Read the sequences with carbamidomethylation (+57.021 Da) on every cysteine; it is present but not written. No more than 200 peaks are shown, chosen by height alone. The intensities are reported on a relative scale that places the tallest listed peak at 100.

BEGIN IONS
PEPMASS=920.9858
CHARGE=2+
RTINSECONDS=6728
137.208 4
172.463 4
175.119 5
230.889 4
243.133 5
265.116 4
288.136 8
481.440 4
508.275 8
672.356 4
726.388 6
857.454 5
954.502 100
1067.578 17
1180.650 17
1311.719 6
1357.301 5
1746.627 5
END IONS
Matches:
* MGVLEMLLPGQPETVAR (confidence 0.99)
Modified residues: none | Chemical formula: C80H137N21O24S2 | Calculated mass: 1839.9587 Da | Error: -0.9 ppm | Bonds covered: 8 of 16 | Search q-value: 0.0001 | Species: Felis catus
Peak assignments: y1 = 175.119, int(LE) = 243.133, b3 = 288.136, y6 = 672.356, y8 = 857.454, y9 = 954.502, y10 = 1067.578, y11 = 1180.650, y12 = 1311.719

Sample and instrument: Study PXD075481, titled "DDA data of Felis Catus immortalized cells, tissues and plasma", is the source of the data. Sample species: Felis catus. Conditions of this sample: material: brain tissue; health: healthy. Digestion enzyme: trypsin. Measured on Q Exactive HF (HCD).